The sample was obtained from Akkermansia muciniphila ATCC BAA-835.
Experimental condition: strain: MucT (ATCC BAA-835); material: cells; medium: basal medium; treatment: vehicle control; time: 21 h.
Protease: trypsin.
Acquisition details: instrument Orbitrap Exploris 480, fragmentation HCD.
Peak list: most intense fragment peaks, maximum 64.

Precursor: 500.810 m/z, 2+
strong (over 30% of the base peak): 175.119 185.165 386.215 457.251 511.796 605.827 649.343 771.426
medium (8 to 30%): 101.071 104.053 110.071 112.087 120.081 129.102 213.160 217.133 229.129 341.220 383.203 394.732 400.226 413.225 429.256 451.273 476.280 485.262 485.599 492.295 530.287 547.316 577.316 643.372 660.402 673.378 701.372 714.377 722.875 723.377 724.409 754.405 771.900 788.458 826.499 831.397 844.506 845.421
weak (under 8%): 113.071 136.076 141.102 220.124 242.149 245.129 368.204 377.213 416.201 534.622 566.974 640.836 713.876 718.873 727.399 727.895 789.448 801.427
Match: VIQILCRR (0.99)
Calculated mass: 999.6012 Da
Bonds covered: 5 of 7
From protein: ATPase AAA-2 domain protein (Amuc_0059, B2ULB6)
Residues: 221-228
Neutral mass: 999.605 Da
Stretches of unproven order: L5-R7
Labelled peaks: immonium Q (101.07); immonium R-NH3 (112.09); y1+ (175.12); a2+ (185.17); b2+ (213.16); b3+ (341.22); y6-NH3++ (386.22); y6++ (394.73); y7++ (451.27); prec-NH3++ (492.30); y4-NH3+ (530.29); y4+ (547.32); y5-NH3+ (643.37); y5+ (660.40); y6-NH3+ (771.43); y6+ (788.46); b7+ (826.50)